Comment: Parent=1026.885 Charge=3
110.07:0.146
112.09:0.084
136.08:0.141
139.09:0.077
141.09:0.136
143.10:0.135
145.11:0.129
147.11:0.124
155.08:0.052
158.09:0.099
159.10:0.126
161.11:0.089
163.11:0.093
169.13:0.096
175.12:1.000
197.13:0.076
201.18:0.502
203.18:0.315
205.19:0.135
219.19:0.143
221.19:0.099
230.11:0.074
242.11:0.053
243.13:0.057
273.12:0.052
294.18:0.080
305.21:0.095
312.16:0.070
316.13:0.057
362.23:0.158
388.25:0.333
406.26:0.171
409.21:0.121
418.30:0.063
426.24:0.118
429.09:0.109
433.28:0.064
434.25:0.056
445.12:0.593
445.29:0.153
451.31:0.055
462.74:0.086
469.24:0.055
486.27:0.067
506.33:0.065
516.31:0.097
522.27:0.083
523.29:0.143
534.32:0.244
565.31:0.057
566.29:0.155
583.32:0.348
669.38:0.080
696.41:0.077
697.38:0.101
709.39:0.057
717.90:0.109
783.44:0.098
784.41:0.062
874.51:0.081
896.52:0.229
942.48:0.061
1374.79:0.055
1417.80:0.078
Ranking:
1. [+304.2054]-TQYSSAM[+15.9949]LESLLPGIRDLSLPPVDR, near certain, 99%
Modified residues: an iTRAQ 8-plex tag on the N-terminus and oxidation on M7
Monoisotopic mass: 3077.6374 Da
Bonds covered: 14 of 24
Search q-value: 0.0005
From protein: Aminopeptidase (Npepps, F1M9V7)
Residues: 592-616
Observed mass: 3077.633 Da
Order taken from the database: S5-A6, M7-E9, S10-L12, G14-D17, P22-D24
Identified fragments:
175.12  y1 +R
486.27  y4 +PVD
583.32  y5 +P
696.41  y6 +L
783.44  y7 +S
896.52  y8 +L
669.38  y12++
717.90  y13++ +P
874.51  y16++ +SLL
406.26  b1 +[+304.2054]-T
534.32  b2 +Q
697.38  b3 +Y
784.41  b4 +S
942.48  b6 +SA
158.09  y1-NH3
273.12  y2-NH3
469.24  y4-NH3
565.31  y5-H2O
566.29  y5-NH3
1417.80  y13-NH3
709.39  y13-NH3++
516.31  b2-H2O
506.33  a2
155.08  int PG
169.13  int PV-CO
197.13  int PV
243.13  int LE
294.18  int PPV
312.16  int PVD
409.21  int PPVD
112.09  R-NH3 immonium
136.08  Y immonium
305.21  whole tag

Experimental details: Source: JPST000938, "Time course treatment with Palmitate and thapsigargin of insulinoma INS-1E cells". Taxon: Rattus rattus. The peptides come from proteins digested with trypsin. MS2 spectra: HCD, acquired on LTQ Orbitrap Velos.